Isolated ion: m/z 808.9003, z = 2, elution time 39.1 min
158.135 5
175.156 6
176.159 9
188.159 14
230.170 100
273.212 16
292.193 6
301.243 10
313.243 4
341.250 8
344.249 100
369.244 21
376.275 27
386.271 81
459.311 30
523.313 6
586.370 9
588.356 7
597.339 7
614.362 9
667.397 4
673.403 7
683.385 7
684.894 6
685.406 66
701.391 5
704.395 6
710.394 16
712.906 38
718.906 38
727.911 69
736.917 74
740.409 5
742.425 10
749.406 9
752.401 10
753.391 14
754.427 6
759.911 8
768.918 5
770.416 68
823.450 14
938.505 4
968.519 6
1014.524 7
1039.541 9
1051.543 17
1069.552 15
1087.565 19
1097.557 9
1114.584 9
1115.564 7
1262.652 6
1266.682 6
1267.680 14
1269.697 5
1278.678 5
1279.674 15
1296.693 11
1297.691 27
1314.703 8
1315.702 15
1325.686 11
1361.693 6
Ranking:
  [TMT6plex]-RPMSS[Phospho]PEM[Oxidation]K[TMT6plex]: 0.90
  [TMT6plex]-RPMS[Phospho]SPEM[Oxidation]K[TMT6plex]: 0.05
Formula: C59[13C]8H116N15[15N]2O22PS2
Calculated mass: 1615.7869 Da
Bond coverage: 6 of 8
Protein match: Host cell factor 1 (HCFC1, P51610)
Location: 2016-2024
Protein's organism: Homo sapiens
Observed mass: 1615.786 Da
Order not fixed by the main ion series: P2-M3, P6-E7
Matched peaks, taking the likeliest candidate:
tag ion: 230.170
y1: 376.275
b1: 386.271
y2-CH4SO: 459.311
y2: 523.313
a3: 586.370
y3-CH4SO: 588.356
b3-NH3: 597.339
b3: 614.362
a4: 673.403
b4-H2O: 683.385
y4-CH4SO: 685.406
b4: 701.391
y4: 749.406
prec-H3PO4++: 759.911
b5-H3PO4: 770.416

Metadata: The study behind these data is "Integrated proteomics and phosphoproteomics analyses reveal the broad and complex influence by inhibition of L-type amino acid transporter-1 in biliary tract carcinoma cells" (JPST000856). Sample species: Homo sapiens. Experimental condition: strain: KKU-100; material: biliary tract cancer cells; extract: IMAC phosphopeptide enrichment. Proteolysis was carried out with trypsin. The mass spectrometer was Q Exactive.